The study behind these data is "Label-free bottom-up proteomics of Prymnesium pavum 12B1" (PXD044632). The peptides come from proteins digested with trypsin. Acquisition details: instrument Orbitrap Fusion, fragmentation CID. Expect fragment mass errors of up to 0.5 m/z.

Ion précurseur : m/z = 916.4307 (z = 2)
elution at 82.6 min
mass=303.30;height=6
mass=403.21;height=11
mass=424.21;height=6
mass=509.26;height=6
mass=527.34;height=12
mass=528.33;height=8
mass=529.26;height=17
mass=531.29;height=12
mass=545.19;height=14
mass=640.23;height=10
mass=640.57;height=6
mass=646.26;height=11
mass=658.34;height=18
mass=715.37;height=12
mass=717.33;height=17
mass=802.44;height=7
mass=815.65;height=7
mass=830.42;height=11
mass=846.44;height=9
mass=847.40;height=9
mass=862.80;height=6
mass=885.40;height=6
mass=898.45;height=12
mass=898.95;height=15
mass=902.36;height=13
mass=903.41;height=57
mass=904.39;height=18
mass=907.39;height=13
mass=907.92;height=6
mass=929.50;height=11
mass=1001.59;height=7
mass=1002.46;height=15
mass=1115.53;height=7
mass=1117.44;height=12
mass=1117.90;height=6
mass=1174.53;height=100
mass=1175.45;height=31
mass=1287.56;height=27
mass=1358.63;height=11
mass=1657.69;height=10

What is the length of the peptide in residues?
Residue count: 18.

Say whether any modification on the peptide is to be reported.
None.

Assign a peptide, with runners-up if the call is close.
1. SSLDAAIGDVGEADEVQR - very high

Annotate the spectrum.
303.30	y2
531.29	y4
646.26	y5
717.33	y6
846.44	y7
903.41	y8
1002.46	y9
1117.44	y10
1174.53	y11
1287.56	y12
1358.63	y13
403.21	b4
545.19	b6
658.34	b7
715.37	b8
830.42	b9
929.50	b10
1115.53	b12
885.40	y8-18
527.34	b6-18
640.23	b7-18
802.44	a9
1657.69	b17 or y16
907.39	prec-18^2
904.39	y8 isotope
1175.45	y11 isotope